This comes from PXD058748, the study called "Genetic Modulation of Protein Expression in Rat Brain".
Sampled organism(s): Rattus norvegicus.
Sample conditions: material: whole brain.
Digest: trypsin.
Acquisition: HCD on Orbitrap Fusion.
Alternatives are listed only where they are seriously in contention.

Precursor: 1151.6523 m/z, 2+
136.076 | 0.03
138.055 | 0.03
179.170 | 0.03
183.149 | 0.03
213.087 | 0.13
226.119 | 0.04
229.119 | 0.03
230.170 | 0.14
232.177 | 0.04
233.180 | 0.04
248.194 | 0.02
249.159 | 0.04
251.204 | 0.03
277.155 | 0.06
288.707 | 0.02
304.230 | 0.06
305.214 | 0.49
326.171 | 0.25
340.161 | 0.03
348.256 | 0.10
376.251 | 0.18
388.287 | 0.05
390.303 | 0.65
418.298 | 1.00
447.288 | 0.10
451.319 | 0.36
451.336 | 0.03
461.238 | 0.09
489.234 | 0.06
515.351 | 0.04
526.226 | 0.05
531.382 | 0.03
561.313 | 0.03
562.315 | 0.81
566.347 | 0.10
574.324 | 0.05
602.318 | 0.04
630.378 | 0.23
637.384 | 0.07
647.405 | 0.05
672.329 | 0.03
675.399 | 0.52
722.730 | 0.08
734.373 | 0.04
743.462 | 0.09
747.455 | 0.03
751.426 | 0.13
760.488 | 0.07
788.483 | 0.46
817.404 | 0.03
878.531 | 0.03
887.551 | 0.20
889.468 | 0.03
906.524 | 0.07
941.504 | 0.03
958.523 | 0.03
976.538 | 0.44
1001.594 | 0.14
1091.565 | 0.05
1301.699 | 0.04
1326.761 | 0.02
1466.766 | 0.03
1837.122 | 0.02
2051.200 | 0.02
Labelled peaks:
451.319	y(1)+
566.347	y(2)+
637.384	y(3)+
751.426	y(4)+
976.538	y(6)+
1091.565	y(7)+
1301.699	y(9)+
376.251	b(1)+
447.288	b(2)+
562.315	b(3)+
675.399	b(4)+
788.483	b(5)+
887.551	b(6)+
1001.594	b(7)+
1326.761	b(10)+
958.523	y(6)-H2O+
348.256	a(1)+
647.405	a(4)+
760.488	a(5)+
213.087	internal DP
226.119	internal PQ
229.119	internal DL
326.171	internal PLD
340.161	internal PQN
526.226	internal PQNAD
305.214	intact tag
Rank 1: [TMTpro]-AADLLVNPLDPQNADK[TMTpro]
Chance of being right: 0.99
PTMs: a TMTpro tag on the N-terminus and a TMTpro tag on K16
Monoisotopic mass: 2301.2826 Da
Precursor mass error: +3.3 ppm
Share of listed intensity explained: 59%
Bond coverage: 13 of 15
Protein match: non-specific serine/threonine protein kinase (Srpk2, A0A8I6GM61)
Residues: 667-682
Residues the ladder does not order: P8-L9, P11-Q12